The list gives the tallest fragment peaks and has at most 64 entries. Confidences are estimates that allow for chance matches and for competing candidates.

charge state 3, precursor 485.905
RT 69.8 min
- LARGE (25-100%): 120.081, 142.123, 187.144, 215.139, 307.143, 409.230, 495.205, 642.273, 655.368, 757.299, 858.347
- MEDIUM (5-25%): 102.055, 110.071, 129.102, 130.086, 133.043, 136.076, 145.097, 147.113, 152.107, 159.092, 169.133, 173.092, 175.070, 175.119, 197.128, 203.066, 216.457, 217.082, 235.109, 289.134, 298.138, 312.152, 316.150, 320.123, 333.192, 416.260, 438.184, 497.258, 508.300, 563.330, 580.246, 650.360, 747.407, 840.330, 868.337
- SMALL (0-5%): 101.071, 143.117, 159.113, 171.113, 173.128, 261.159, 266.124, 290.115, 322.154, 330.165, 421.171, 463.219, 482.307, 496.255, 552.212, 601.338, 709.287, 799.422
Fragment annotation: 175.119: y1 +R; 416.260: y3 +QI; 563.330: y4 +F; 650.360: y5 +S; 747.407: y6 +P; 266.124: b3 +AGH; 580.246: b6 +QAD; 709.287: b7 +E; 438.184: b9-H2O²⁺; 101.071: a2; 102.055: imm. E; 110.071: imm. H; 120.081: imm. F
Shortlist:
* AGHQADEPSFQIR, fairly high, 90%
Elemental formula: C62H94N20O21
Explained intensity: 13%
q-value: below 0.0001
Protein: Ras-related protein Rab-37 (RAB37, Q96AX2)
Residues: 195-207
Observed mass: 1454.693 Da
Probable second peptide in the scan: ITDFGMC[+57.0215]K (2+), giving 147.113: y1; 215.139: b2; 307.143: y2; 330.165: b3; 495.205: y4; 642.273: y5; 757.299: y6; 858.347: y7

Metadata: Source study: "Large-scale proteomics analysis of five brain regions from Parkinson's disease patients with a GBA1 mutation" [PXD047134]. The material is from Homo sapiens. Peptides were generated by digestion with trypsin. Acquisition: HCD on Q Exactive HF.